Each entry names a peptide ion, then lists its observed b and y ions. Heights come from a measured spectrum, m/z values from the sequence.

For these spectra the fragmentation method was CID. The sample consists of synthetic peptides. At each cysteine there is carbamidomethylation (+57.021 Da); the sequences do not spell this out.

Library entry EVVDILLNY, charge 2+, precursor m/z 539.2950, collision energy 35
182.0812=26 y1+, 229.1183=2 b2+, 296.1241=32 y2+, 328.1867=2 b3+, 409.2082=29 y3+, 443.2137=8 b4+, 522.2922=100 y4+, 556.2977=39 b5+, 635.3763=6 y5+, 669.3818=45 b6+,
750.4033=12 y6+, 782.4658=42 b7+, 849.4716=8 y7+, 896.5088=43 b8+

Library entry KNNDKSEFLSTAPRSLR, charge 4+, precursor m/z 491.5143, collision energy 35
175.1190=8 y1+, 177.7836=1 y4+++, 179.0977=1 b3++, 188.1212=1 y3++, 200.7749=2 b5+++, 210.1345=1 y5+++, 229.7855=1 b6+++, 233.8135=1 y6+++, 243.1452=2 b2+, 266.1717=2 y4++,
288.2030=3 y2+, 296.5068=1 y8+++, 300.6586=2 b5++, 314.6981=4 y5++, 334.2014=4 y9+++, 344.1747=7 b6++, 350.2166=10 y6++, 357.1881=3 b3+, 359.5172=3 b9+++, 375.2350=4 y3+,
383.2242=7 y10+++, 388.5279=3 b10+++, 400.7405=30 y7++, 408.6960=11 b7++, 422.2104=5 b11+++, 426.2385=11 y11+++, 444.2565=79 y8++, 455.2491=22 y12+++, 472.2150=33 b4+, 478.2404=31 b13+++,
497.9474=13 y13+++, 500.7986=58 y9++, 530.2741=13 b14+++, 531.3362=6 y4+, 536.2898=10 y14+++, 538.7722=9 b9++, 559.2848=11 b15+++, 574.3041=100 y15+++, 574.3328=100 y10++, 582.2882=23 b10++,
596.9795=9 b16+++, 600.3100=31 b5+, 628.3889=4 y5+, 638.8541=45 y11++, 668.3306=2 b12++, 682.3701=56 y12++, 687.3420=5 b6+, 699.4260=2 y6+, 746.4175=6 y13++, 794.9075=2 b14++,
800.4737=7 y7+, 803.9310=5 y14++, 816.3846=3 b7+, 838.4235=1 b15++, 887.5057=1 y8+, 963.4531=1 b8+, 1000.5898=1 y9+, 1076.5371=1 b9+

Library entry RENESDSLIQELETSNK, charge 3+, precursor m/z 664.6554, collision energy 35
225.1214=1 y4++, 261.1557=13 y2+, 265.1219=1 b4++, 286.1510=1 b2+, 346.1847=3 y6++, 348.1878=24 y3+, 366.1514=1 b6++, 409.6674=3 b7++, 449.2354=57 y4+, 466.2094=51 b8++,
474.7353=22 y8++, 522.7515=80 b9++, 529.2365=5 b4+, 531.2773=22 y9++, 578.2780=56 y5+, 586.7808=34 b10++, 587.8193=6 y10++, 616.2686=4 b5+, 631.3353=4 y11++, 651.3021=89 b11++,
691.3621=40 y6+, 707.8441=71 b12++, 731.2955=8 b6+, 732.3648=1 y13++, 772.3654=100 b13++, 818.3275=14 b7+, 820.4047=42 y7+, 822.8892=69 b14++, 853.9076=1 y15++, 866.4052=26 b15++,
918.4289=1 y16++, 923.4267=35 b16++, 931.4116=99 b8+, 948.4633=65 y8+, 1044.4956=37 b9+, 1061.5474=11 y9+, 1172.5542=4 b10+, 1174.6313=1 y10+, 1261.6635=1 y11+, 1301.5968=3 b11+,
1414.6809=1 b12+, 1543.7235=1 b13+

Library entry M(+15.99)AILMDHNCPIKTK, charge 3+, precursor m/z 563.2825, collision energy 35
219.0798=10 b2+, 245.1734=3 y4++, 248.1605=2 y2+, 293.6998=1 y5++, 332.1638=25 b3+, 376.2554=2 y3+, 430.7366=5 y7++, 445.2479=4 b4+, 471.7122=4 b8++, 489.3395=2 y4+,
499.2660=23 y8++, 551.7275=18 b9++, 576.2884=3 b5+, 586.3923=13 y5+, 600.2540=1 b10++, 622.2997=24 y10++, 656.7960=2 b11++, 678.8417=100 y11++, 691.3154=4 b6+, 735.3838=79 y12++,
746.4229=3 y6+, 770.9023=19 y13++, 771.3673=19 b13++, 828.3743=1 b7+, 860.4658=2 y7+, 942.4172=1 b8+, 997.5248=2 y8+, 1102.4479=1 b9+, 1112.5518=1 y9+, 1199.5006=1 b10+,
1243.5922=1 y10+, 1312.5847=1 b11+

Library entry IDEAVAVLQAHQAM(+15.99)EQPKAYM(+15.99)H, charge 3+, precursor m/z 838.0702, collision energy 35
269.1099=1 y4++, 303.1122=1 y2+, 333.1574=1 y5++, 358.1609=5 b3+, 381.6838=3 y6++, 429.1980=11 b4+, 445.7131=1 y7++, 466.1755=4 y3+, 510.2344=5 y8++, 528.2664=9 b5+,
537.2126=5 y4+, 583.7521=5 y9++, 599.3035=19 b6+, 619.2706=4 y10++, 638.3383=1 b12++, 665.3076=3 y5+, 673.8568=4 b13++, 683.2999=8 y11++, 698.3719=24 b7+, 747.3745=2 b14++,
751.8294=29 y12++, 762.3604=61 y6+, 787.3480=22 y13++, 811.4560=34 b8+, 851.3773=9 y14++, 875.9250=35 b16++, 890.4189=5 y7+, 907.9193=100 y15++, 924.4515=4 b17++, 939.5146=5 b9+,
957.4535=77 y16++, 988.4990=1 b18++, 1010.5517=22 b10+, 1019.4615=4 y8+, 1147.6106=19 b11+, 1166.4969=3 y9+, 1237.5341=4 y10+, 1275.6692=2 b12+, 1346.7063=4 b13+, 1365.5925=2 y11+,
1493.7417=2 b14+, 1502.6515=1 y12+, 1573.6886=1 y13+, 1622.7843=3 b15+, 1701.7472=1 y14+, 1750.8429=7 b16+, 1847.8956=1 b17+

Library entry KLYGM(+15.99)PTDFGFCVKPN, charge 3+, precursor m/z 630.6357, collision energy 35
203.1284=1 b3++, 229.1421=5 y4++, 230.1135=23 y2+, 242.1863=2 b2+, 305.1569=1 b5++, 309.1574=10 y5++, 358.2085=22 y3+, 382.6916=20 y6++, 404.2071=2 b7++, 405.2496=5 b3+,
411.2024=8 y7++, 457.2769=32 y4+, 461.7206=7 b8++, 462.2711=5 b4+, 484.7366=11 y8++, 535.2548=17 b9++, 542.2501=7 y9++, 563.7655=35 b10++, 609.3065=40 b5+, 617.3076=61 y5+,
637.2997=8 b11++, 641.3002=19 y11++, 706.3593=4 b6+, 714.8179=6 y12++, 717.3151=40 b12++, 743.3287=9 y13++, 764.3760=21 y6+, 766.8492=48 b13++, 807.4069=7 b7+, 821.3975=21 y7+,
824.8604=10 y14++, 830.8967=100 b14++, 879.4231=11 b15++, 881.4024=10 y15++, 922.4339=8 b8+, 968.4658=3 y8+, 1069.5023=8 b9+, 1083.4928=3 y9+, 1126.5238=9 b10+, 1184.5405=1 y10+,
1273.5922=3 b11+, 1281.5933=1 y11+, 1433.6228=1 b12+, 1532.6913=2 b13+, 1660.7863=1 b14+

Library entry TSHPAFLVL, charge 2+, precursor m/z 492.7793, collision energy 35
189.0870=1 b2+, 212.1030=1 b4++, 231.1703=8 y2+, 321.1557=1 b6++, 326.1459=1 b3+, 344.2544=2 y3+, 377.6978=4 b7++, 398.7394=1 y7++, 423.1987=1 b4+, 427.2320=100 b8++,
562.3599=1 y5+, 641.3042=5 b6+, 659.4127=1 y6+, 754.3882=23 b7+, 796.4716=1 y7+, 853.4567=39 b8+, 883.5036=1 y8+

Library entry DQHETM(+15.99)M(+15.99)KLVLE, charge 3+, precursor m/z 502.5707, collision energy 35
148.0604=5 y1+, 191.0795=1 b3++, 244.0928=1 b2+, 261.1445=7 y2+, 301.1996=1 y5++, 306.1246=1 b5++, 360.2129=1 y3+, 379.6423=2 b6++, 381.1517=1 b3+, 448.2350=2 y7++,
473.2970=1 y4+, 510.1943=1 b4+, 517.2075=2 b8++, 563.2802=1 y9++, 573.7495=6 b9++, 601.3920=2 y5+, 611.2420=1 b5+, 623.2838=28 b10++, 631.8096=2 y10++, 679.8258=100 b11++,
748.4274=3 y6+, 758.2774=1 b6+, 895.4628=1 y7+, 905.3128=2 b7+, 1033.4077=1 b8+, 1146.4918=1 b9+

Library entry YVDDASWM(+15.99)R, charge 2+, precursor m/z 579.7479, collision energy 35
175.1190=2 y1+, 263.1390=27 b2+, 322.1544=6 y2+, 378.1660=9 b3+, 391.1685=1 y6++, 448.6820=2 y7++, 493.1929=9 b4+, 498.2162=3 y8++, 508.2337=15 y3+, 564.2300=12 b5+,
595.2657=29 y4+, 651.2620=5 b6+, 666.3028=15 y5+, 781.3298=14 y6+, 837.3414=2 b7+, 896.3567=100 y7+, 984.3768=3 b8+, 995.4251=3 y8+